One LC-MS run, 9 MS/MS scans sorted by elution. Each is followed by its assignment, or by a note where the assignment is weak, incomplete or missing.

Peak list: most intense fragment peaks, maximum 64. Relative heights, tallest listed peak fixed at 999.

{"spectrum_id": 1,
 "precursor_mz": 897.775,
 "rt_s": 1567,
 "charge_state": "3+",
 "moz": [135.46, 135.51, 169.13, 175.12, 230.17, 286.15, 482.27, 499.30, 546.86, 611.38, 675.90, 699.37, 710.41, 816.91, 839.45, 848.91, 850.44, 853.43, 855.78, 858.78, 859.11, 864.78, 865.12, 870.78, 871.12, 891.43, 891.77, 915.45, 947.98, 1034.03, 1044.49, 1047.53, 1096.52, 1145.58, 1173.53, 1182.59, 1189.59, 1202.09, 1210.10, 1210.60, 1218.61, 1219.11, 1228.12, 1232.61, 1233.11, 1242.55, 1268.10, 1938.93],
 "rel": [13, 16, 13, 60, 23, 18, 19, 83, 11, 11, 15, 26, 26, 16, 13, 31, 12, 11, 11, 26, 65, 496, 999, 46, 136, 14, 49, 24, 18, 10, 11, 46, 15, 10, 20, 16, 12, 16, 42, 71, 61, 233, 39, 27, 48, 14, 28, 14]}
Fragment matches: 175.12 [y1 +R]; 499.30 [y4 +PVQ]; 699.37 [y6 +AE]; 915.45 [y8 +SE]; 1044.49 [y9 +E]; 1173.53 [y10 +E]; 546.86 [b4^2]; 611.38 [b5^2 +E]; 675.90 [b6^2 +E]; 1096.52 [b13^2]; 286.15 [y2-17]; 482.27 [y4-17]; 1242.55 [y11-98]; 710.41 [b7-98^2]; 839.45 [b9-98^2]; 1047.53 [b13-98^2]; 1145.58 [b15-98^2]; 864.78 [prec-98^3]; 891.43 [prec-18^3]; 891.77 [prec-17^3]; 865.12 [prec-98^3 iso1]
Assignment: [+304.2071]-K[+304.2071]QAREES[+79.9663]EESEAEPVQR picked at isotope +1 (0.99)
Chemical formula: C96[13C]14H183N28[15N]4O43P; Taxon: Homo sapiens; Precursor neutral mass: 2690.303 Da (M+1 peak); Order not shown by the fragments: K1-R4, S10-E11, A12-E13, P14-Q16

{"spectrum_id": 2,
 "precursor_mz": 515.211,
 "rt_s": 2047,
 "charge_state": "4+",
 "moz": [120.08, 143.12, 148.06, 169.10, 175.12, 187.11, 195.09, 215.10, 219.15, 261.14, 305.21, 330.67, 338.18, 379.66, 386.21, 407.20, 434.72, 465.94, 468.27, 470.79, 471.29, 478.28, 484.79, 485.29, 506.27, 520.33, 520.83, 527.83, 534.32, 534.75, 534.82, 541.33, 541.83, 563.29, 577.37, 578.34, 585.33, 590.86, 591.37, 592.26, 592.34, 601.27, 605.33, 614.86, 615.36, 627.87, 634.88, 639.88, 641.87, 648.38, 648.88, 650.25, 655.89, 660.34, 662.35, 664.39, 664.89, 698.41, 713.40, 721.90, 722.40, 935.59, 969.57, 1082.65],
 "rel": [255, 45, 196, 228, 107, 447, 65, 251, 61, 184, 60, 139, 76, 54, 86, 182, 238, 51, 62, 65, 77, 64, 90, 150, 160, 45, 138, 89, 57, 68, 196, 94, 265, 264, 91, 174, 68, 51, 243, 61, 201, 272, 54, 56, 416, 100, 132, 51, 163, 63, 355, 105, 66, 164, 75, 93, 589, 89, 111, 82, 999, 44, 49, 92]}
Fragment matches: 175.12 [y1 +R]; 338.18 [y2 +Y]; 379.66 [y6^2]; 468.27 [b1 +[+304.2071]-Y]; 605.33 [b2 +H]; 662.35 [b3 +G]; 650.25 [b8^2]; 407.20 [y3-98]; 506.27 [y4-98]; 563.29 [y5-98]; 660.34 [y6-98]; 330.67 [y6-98^2]; 434.72 [b5-98^2]; 601.27 [b8-98^2]; 305.21 [whole tag]
Assignment: [+304.2071]-YHGHS[+79.9663]MSDPGVS[+79.9663]YR picked at isotope +1 (0.95)
Chemical formula: C76[13C]7H124N22[15N]2O31P2S; Precursor neutral mass: 2056.815 Da (M+1 peak); Order not shown by the fragments: H4-D8, P9-S12

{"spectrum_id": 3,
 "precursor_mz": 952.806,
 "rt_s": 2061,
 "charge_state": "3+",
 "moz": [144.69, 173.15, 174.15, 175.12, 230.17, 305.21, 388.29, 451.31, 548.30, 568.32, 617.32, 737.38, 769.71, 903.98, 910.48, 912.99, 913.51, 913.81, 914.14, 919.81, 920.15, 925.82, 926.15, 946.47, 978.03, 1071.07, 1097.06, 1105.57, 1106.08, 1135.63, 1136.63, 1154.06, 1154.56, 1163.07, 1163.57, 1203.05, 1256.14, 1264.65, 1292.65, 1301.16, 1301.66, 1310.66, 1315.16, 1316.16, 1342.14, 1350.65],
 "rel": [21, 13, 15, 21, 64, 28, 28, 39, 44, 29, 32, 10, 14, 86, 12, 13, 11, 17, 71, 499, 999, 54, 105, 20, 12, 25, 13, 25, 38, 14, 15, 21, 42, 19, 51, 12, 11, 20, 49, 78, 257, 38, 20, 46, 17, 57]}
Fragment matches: 451.31 [y1 +K[+304.2071]]; 1135.63 [y7]; 568.32 [y7^2]; 913.51 [y10^2 +K[+304.2071]EE]; 978.03 [y11^2 +E]; 1071.07 [y13^2 +GE]; 1154.56 [y14^2 +S[+79.9663]]; 548.30 [b3 +[+304.2071]-GAD]; 1203.05 [b16^2]; 1105.57 [y14-98^2]; 1163.07 [y15-98^2]; 617.32 [b4-98]; 1154.06 [b16-98^2]; 919.81 [prec-98^3]; 946.47 [prec-18^3]; 305.21 [whole tag]; 920.15 [prec-98^3 iso1]; 1106.08 [y14-98^2 iso1]; 1136.63 [y7 iso1]; 1163.57 [y15-98^2 iso1]
Assignment: [+304.2071]-GADS[+79.9663]GEEK[+304.2071]EEGINREDK[+304.2071] picked at isotope +1 (0.90)
Chemical formula: C97[13C]21H195N26[15N]6O46P; Taxon: Homo sapiens; Precursor neutral mass: 2855.396 Da (M+1 peak); Order not shown by the fragments: G1-D3, G5-E6, K8-E10, G11-D16

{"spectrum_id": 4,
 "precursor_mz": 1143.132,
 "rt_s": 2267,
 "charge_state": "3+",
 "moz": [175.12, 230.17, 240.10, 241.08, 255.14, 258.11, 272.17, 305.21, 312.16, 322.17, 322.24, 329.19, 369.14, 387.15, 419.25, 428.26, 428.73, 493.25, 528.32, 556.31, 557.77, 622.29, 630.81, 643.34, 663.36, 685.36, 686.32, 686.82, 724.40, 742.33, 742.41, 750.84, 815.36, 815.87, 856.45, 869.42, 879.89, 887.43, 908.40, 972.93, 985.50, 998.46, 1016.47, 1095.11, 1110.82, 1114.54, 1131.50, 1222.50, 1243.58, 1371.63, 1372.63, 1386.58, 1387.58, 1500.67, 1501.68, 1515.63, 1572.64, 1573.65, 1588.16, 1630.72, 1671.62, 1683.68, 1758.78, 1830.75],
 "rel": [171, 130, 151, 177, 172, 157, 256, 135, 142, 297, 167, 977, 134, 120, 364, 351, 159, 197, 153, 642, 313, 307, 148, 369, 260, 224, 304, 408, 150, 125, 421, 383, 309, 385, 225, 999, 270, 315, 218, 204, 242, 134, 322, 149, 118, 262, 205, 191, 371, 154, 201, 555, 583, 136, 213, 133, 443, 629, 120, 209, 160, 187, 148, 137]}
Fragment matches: -
Assignment: unassigned
Precursor neutral mass: 3426.374 Da

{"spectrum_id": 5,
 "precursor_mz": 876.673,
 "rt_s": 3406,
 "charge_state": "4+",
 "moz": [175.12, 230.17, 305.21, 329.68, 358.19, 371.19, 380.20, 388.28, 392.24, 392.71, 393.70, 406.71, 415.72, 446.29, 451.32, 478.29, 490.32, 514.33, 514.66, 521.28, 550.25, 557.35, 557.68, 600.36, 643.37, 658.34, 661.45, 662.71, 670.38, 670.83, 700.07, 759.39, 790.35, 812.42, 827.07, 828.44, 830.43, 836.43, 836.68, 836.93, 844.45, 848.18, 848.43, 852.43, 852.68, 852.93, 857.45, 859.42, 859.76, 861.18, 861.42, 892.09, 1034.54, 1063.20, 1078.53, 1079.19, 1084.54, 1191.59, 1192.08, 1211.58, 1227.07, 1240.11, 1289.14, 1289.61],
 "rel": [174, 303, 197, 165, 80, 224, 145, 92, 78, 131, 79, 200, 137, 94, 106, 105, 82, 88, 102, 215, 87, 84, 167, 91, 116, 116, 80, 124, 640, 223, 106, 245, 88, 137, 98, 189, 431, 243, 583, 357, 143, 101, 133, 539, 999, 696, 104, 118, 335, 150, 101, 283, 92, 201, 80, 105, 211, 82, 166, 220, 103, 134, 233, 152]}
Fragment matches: 175.12 [y1 +R]; 670.38 [y6]; 1211.58 [y11]; 392.24 [b1 +[+304.2071]-S]; 521.28 [b2 +E]; 658.34 [b3 +H]; 329.68 [b3^2]; 759.39 [b4 +T]; 380.20 [b4^2]; 830.43 [b5 +A]; 415.72 [b5^2]; 371.19 [b4-18^2]; 812.42 [b5-18]; 406.71 [b5-18^2]; 550.25 [int PPPEE]; 305.21 [whole tag]
Assignment: [+304.2071]-SEHTAPPPEEPTDK[+304.2071]S[+79.9663]PEAEDPLGVER picked at isotope +1 (0.75) or [+304.2071]-SEHTAPPPEEPT[+79.9663]DK[+304.2071]SPEAEDPLGVER picked at isotope +1 (0.10)
Taxon: Homo sapiens; Precursor neutral mass: 3502.663 Da (M+1 peak)

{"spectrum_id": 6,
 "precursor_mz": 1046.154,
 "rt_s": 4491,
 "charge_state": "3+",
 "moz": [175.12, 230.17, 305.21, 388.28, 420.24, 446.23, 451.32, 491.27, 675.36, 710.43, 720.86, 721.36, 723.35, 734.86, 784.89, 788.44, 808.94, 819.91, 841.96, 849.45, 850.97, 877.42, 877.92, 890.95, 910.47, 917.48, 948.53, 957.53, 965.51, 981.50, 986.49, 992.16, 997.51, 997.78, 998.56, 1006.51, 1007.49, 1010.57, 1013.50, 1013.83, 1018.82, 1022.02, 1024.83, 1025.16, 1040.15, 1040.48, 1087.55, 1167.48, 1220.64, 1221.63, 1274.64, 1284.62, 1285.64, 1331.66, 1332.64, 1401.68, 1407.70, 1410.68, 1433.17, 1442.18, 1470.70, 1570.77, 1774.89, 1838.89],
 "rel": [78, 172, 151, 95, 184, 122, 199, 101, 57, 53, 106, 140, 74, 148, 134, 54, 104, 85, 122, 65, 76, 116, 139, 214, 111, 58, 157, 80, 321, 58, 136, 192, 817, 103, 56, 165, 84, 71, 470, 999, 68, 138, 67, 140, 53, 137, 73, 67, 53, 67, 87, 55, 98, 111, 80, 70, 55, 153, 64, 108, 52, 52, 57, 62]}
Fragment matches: 451.32 [y1 +K[+304.2071]]; 710.43 [y4 +GTT]; 1087.55 [y7 +TEM[+15.9949]]; 420.24 [b1 +[+304.2071]-D]; 491.27 [b2 +A]; 675.36 [b4 +PS]; 788.44 [b5 +L]; 917.48 [b6 +E]; 1274.64 [b9 +EVE]; 1331.66 [b10 +G]; 734.86 [b11^2 +H]; 819.91 [b13^2 +VA]; 877.42 [b14^2 +D]; 1284.62 [y10-98]; 1470.70 [y12-98]; 1040.15 [prec-17^3]; 305.21 [whole tag]; 877.92 [b14^2 iso1]; 1040.48 [prec-17^3 iso1]
Assignment: [+304.2071]-DAPSLEEVEGHVADGS[+79.9663]ATEM[+15.9949]GTTK[+304.2071] picked at isotope +1 (0.95)
Chemical formula: C115[13C]14H210N29[15N]4O52PS; Taxon: Homo sapiens; Precursor neutral mass: 3135.440 Da (M+1 peak); Order not shown by the fragments: P3-S4, E7-E9, V12-A13, G15-A17, T18-M20, G21-T23

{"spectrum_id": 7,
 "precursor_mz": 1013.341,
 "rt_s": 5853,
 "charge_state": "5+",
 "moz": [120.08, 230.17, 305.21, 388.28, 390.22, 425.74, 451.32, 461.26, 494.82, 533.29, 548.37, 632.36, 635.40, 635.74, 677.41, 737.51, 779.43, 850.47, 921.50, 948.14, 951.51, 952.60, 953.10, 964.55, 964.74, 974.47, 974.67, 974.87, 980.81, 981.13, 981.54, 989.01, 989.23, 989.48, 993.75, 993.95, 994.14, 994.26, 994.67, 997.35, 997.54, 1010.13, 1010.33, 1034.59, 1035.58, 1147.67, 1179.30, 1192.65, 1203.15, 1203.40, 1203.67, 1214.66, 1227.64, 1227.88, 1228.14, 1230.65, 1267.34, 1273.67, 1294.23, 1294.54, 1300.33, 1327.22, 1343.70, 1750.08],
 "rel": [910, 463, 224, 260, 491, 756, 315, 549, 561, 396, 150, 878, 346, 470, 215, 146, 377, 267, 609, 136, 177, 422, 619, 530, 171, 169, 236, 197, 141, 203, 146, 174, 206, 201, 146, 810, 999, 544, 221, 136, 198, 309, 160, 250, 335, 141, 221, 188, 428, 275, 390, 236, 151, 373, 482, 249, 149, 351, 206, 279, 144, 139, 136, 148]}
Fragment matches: 451.32 [y1 +K[+304.2071]]; 677.41 [y3 +PE]; 952.60 [y9^2]; 635.40 [y9^3]; 533.29 [b3 +[+304.2071]-GGN]; 632.36 [b4 +V]; 779.43 [b5 +F]; 850.47 [b6 +A]; 921.50 [b7 +A]; 1034.59 [b8 +L]; 1147.67 [b9 +I]; 120.08 [immonium F]; 305.21 [whole tag]; 635.74 [y9^3 iso1]; 953.10 [y9^2 iso1]; 1035.58 [b8 iso1]
Assignment: [+304.2071]-GGNVFAALIQDQS[+79.9663]EEEEEEEK[+304.2071]HPPK[+304.2071]PAK[+304.2071]PEK[+304.2071] picked at isotope +1 (0.85) or anything else (0.15)
Chemical formula: C190[13C]35H360N45[15N]10O72P; Taxon: Homo sapiens; Precursor neutral mass: 5061.669 Da (M+1 peak); Order not shown by the fragments: G1-N3, Q10-H22, P23-K28, P29-E30

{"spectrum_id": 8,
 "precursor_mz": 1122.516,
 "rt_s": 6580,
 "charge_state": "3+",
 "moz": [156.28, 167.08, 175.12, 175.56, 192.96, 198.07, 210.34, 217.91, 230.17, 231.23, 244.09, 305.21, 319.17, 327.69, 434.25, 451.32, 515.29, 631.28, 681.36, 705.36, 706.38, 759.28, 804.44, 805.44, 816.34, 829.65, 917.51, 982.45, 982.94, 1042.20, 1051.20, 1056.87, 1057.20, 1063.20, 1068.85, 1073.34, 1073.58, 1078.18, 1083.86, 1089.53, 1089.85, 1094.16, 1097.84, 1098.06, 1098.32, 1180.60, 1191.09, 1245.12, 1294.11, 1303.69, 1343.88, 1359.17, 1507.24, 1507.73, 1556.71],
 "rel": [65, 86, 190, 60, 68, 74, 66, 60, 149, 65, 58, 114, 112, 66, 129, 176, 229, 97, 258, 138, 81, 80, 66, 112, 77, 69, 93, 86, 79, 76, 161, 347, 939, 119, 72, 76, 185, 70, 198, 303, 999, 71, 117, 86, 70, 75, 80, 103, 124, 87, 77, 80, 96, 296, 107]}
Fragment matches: 175.12 [y1 +R]; 319.17 [y3 +GS]; 515.29 [y5 +PV]; 434.25 [b1 +[+304.2071]-E]; 705.36 [b4 +VGD]; 804.44 [b5 +V]; 917.51 [b6 +I]; 1303.69 [b10]; 681.36 [y7-98]; 631.28 [y11-98^2]; 982.45 [y19-98^2]; 1089.53 [prec-98^3]; 305.21 [whole tag]; 805.44 [b5 iso1]
Assignment: [+304.2071]-EVGDVIALSDITSSGAADRS[+79.9663]QEPS[+79.9663]PVGSR picked at isotope +1 (0.75) or [+304.2071]-EVGDVIALSDITSS[+79.9663]GAADRSQEPS[+79.9663]PVGSR picked at isotope +1 (0.05) or [+304.2071]-EVGDVIALSDITS[+79.9663]SGAADRSQEPS[+79.9663]PVGSR picked at isotope +1 (0.05) or anything else (0.15)
Taxon: Homo sapiens; Precursor neutral mass: 3364.526 Da (M+1 peak)

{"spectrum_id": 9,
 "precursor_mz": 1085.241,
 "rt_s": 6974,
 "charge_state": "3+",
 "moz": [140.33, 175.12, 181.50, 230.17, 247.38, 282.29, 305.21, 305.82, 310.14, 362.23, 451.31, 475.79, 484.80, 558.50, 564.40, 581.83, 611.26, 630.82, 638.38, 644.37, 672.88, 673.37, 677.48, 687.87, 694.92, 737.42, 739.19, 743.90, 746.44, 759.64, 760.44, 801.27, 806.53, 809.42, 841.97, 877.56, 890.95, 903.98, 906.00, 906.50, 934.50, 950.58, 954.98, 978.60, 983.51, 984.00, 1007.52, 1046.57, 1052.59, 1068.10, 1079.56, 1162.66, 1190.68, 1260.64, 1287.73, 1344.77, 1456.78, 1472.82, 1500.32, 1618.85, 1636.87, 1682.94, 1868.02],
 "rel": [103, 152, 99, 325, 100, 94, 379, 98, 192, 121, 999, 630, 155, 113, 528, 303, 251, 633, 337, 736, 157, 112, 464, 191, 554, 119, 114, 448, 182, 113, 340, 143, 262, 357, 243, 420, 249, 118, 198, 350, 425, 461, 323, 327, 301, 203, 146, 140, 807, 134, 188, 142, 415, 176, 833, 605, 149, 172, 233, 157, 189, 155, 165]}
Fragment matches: 451.31 [y1 +K[+304.2071]]; 564.40 [y2 +I]; 677.48 [y3 +I]; 806.53 [y4 +E]; 877.56 [y5 +A]; 978.60 [y6 +T]; 1190.68 [y8 +PD]; 1287.73 [y9 +P]; 644.37 [y9^2]; 1344.77 [y10 +G]; 672.88 [y10^2]; 1472.82 [y11 +Q]; 362.23 [b1 +[+304.2071]-G]; 1260.64 [b6]; 630.82 [b6^2]; 743.90 [b8^2 +LL]; 809.42 [b9^2 +M]; 890.95 [b10^2 +Y]; 954.98 [b11^2 +Q]; 983.51 [b12^2 +G]; 1618.85 [y12-17]; 950.58 [b4-98]; 475.79 [b4-98^2]; 1162.66 [b6-98]; 581.83 [b6-98^2]; 638.38 [b7-98^2]; 694.92 [b8-98^2]; 760.44 [b9-98^2]; 1682.94 [b10-98]; 841.97 [b10-98^2]; 906.00 [b11-98^2]; 1868.02 [b12-98]; 934.50 [b12-98^2]; 310.14 [int PPD]; 611.26 [int PPDTAE]; 305.21 [whole tag]; 906.50 [b11-98^2 iso1]
Assignment: [+304.2071]-GSK[+304.2071]S[+79.9663]PDLLMYQGPPDTAEIIK[+304.2071] picked at isotope +1 (0.90) or [+304.2071]-GS[+79.9663]K[+304.2071]SPDLLMYQGPPDTAEIIK[+304.2071] picked at isotope +1 (0.05)
Chemical formula: C124[13C]21H238N27[15N]6O45PS; Taxon: Homo sapiens; Precursor neutral mass: 3252.701 Da (M+1 peak); Order not shown by the fragments: S2-D6, P14-D15

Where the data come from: Species listed for the study: Homo sapiens and Bos taurus. The sample: strain: Expi293; material: cell line tryptic peptides; treatment: pooled quench conditions; extract: phosphopeptide enriched (Zr IMAC); pooled channels: Tris, hydroxylamine, methylamine quench. Peptides were generated by digestion with trypsin. The fragmentation method was HCD, and the measurements were made on Orbitrap Ascend.